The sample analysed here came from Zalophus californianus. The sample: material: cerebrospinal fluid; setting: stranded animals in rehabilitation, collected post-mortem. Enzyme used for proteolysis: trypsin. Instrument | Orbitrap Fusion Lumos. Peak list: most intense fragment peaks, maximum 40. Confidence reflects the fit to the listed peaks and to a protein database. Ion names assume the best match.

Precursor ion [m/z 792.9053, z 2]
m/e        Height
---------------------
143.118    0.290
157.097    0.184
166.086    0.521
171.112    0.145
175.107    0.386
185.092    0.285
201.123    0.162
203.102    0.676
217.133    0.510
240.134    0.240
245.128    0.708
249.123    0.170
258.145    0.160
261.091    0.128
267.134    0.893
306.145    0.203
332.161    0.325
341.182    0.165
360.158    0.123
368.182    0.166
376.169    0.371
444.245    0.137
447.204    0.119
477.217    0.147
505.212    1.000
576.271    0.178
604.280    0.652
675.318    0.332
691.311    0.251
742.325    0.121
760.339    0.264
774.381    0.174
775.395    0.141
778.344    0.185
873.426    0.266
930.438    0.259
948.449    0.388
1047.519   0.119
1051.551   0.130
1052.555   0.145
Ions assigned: 166.086 = y(1) +F, 267.134 = y(2) +T, 368.182 = y(3) +T, 171.112 = b(2) +AV, 675.318 = b(6), 774.381 = b(7) +V, 948.449 = b(9) +SS, 249.123 = y(2)-H2O, 930.438 = b(9)-H2O, 143.118 = a(2), 240.134 = internal SLG-H2O, 258.145 = internal SLG, 360.158 = internal MEV, 376.169 = internal PFM, 505.212 = internal PFME, 604.280 = internal PFMEV, 691.311 = internal PFMEVS
Peptide call: AVPFMEVSSLGVTTF - firm
Mods: none
Taxon: Zalophus californianus
Measured neutral mass: 1583.796 Da
Order not shown by the fragments: A1-V2, P3-E6, L10-V12